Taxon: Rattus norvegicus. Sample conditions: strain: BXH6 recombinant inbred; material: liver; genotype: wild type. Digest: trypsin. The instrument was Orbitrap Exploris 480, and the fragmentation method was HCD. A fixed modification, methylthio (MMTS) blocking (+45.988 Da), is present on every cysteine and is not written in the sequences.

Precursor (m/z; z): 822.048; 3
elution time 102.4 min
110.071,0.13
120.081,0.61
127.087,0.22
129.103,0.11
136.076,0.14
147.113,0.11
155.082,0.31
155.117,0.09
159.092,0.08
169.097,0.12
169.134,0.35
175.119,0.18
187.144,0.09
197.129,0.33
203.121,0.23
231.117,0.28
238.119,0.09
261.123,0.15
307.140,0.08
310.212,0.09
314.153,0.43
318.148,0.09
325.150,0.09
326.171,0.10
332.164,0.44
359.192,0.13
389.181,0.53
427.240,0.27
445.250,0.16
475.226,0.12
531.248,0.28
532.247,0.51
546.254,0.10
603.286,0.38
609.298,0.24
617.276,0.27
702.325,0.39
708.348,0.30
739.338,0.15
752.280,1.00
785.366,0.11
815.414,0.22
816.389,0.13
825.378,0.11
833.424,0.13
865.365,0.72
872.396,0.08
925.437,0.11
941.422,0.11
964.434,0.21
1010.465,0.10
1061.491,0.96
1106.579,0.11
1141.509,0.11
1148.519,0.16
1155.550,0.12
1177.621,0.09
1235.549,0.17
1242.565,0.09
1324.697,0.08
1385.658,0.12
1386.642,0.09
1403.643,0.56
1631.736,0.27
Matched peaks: 175.119 = y1 +R, 475.226 = y4 +GQD, 238.119 = y4²⁺, 532.247 = y5 +G, 603.286 = y6 +A, 752.280 = y7 +C, 865.365 = y8 +I, 964.434 = y9 +V, 1061.491 = y10 +P, 531.248 = y10²⁺, 1148.519 = y11 +S, 1235.549 = y12 +S, 702.325 = y14²⁺ +PA, 1631.736 = y16 +PM, 1010.465 = y19²⁺ +PYQ, 231.117 = b2 +VM, 332.164 = b3 +T, 445.250 = b4 +I, 833.424 = b7 +PYQ, 314.153 = b3-H2O, 427.240 = b4-H2O, 815.414 = b7-H2O, 1385.658 = b13-H2O, 1386.642 = b13-NH3, 203.121 = a2, 169.097 = internal PA, 169.134 = internal PV-CO, 197.129 = internal PV, 261.123 = internal PY, 310.212 = internal PVI, 389.181 = internal PYQ, 617.276 = internal PYQPM, 136.076 = immonium Y
Candidate: VMTIPYQPMPASSPVICAGGQDR
Match confidence: probable, 90%
Molecular formula: C105H170N28O32S4
Monoisotopic mass: 2463.1419 Da
Share of listed intensity explained: 67%
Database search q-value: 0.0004
Source protein: Poly(rC) binding protein 1 (Pcbp1, A0A8I6AH91)
Species: Rattus norvegicus
Measured neutral mass: 2463.122 Da